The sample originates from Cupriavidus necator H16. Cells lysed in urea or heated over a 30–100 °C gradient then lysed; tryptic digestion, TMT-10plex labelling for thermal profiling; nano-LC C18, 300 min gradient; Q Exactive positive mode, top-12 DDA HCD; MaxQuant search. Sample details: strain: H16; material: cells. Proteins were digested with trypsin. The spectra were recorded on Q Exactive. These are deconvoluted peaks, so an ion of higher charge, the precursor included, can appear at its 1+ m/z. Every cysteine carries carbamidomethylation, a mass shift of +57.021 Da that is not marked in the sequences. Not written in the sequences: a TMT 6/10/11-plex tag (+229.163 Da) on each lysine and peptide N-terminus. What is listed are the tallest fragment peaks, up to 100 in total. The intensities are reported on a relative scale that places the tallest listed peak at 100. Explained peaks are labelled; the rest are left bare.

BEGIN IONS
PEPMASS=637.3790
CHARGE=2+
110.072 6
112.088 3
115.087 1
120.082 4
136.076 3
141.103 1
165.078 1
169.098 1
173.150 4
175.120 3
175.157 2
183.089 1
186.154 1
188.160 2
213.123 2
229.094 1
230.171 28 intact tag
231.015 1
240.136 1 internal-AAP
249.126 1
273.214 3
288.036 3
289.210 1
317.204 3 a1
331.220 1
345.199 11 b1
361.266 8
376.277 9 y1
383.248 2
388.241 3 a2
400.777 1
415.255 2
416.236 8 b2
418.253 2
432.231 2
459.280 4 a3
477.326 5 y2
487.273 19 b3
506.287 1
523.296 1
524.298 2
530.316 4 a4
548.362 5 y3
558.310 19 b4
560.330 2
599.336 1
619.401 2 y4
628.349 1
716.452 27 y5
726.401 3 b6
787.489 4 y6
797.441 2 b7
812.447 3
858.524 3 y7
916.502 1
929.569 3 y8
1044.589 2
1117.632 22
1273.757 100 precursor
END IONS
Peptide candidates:
* DAAAPAATK (prob. 99%)
Elemental formula: C50[13C]8H98N12[15N]2O17; Calculated mass: 1272.7443 Da; Precursor mass error: -0.7 ppm; Share of listed intensity explained: 72%; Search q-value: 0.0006; Source protein: Uncharacterized protein (H16_A3058, Q0K788); Order not fixed by the main ion series: none